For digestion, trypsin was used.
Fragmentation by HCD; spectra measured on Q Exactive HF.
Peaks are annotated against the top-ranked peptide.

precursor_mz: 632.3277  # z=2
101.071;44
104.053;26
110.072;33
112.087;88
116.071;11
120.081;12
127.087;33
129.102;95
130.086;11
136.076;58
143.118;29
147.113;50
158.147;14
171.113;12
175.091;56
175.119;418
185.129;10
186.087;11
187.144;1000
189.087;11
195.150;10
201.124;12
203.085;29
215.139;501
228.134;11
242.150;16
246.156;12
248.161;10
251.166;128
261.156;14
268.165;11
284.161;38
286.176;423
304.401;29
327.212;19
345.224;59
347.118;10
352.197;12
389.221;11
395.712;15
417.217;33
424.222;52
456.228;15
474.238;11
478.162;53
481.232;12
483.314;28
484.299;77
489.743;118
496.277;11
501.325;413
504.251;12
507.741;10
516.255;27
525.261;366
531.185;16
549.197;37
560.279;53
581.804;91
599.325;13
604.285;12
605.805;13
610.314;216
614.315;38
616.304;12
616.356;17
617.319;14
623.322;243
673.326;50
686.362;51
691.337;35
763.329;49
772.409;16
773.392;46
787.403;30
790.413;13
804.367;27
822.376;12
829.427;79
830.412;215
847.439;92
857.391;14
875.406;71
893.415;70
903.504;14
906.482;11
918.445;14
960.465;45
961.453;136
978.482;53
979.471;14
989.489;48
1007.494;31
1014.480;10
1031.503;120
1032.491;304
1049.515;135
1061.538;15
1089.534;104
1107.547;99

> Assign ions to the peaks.
  104.053 M immonium
  112.087 R-NH3 immonium
  143.118 int(GL-CO)
  171.113 int(GL)
  175.091 int(AM-CO)
  175.119 y1
  185.129 int(IA)
  187.144 a2
  203.085 int(AM)
  215.139 b2
  268.165 b3-H2O
  286.176 b3
  327.212 int(GLR)
  347.118 int(GSSD)
  352.197 y6²⁺
  389.221 a4
  395.712 y7²⁺
  417.217 b4
  424.222 y8²⁺
  456.228 b5-H2O
  474.238 b5
  481.232 y9-NH3²⁺
  483.314 y4-H2O
  484.299 y4-NH3
  489.743 y9²⁺
  501.325 y4
  516.255 y10-H2O²⁺
  525.261 y10²⁺
  581.804 y11²⁺
  599.325 y5-NH3
  616.356 y5
  623.322 p-H2O²⁺
  686.362 y6-NH3
  763.329 b8
  772.409 y7-H2O
  773.392 y7-NH3
  790.413 y7
  829.427 y8-H2O
  830.412 y8-NH3
  847.439 y8
  960.465 y9-H2O
  961.453 y9-NH3
  978.482 y9
  1031.503 y10-H2O
  1032.491 y10-NH3
  1049.515 y10
  1061.538 a11
  1089.534 b11

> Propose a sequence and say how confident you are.
1) TIAMGSSDGLRR (almost certain, 99%)

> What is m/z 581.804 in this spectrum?
You are looking at y11²⁺ at m/z 581.804, which corresponds to the last 11 residues (IAMGSSDGLRR), charge 2+.

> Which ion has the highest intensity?
You are looking at a2 at m/z 187.144, which corresponds to the first 2 residues (TI), charge 1+, minus CO.

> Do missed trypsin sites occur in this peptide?
1 (after R11).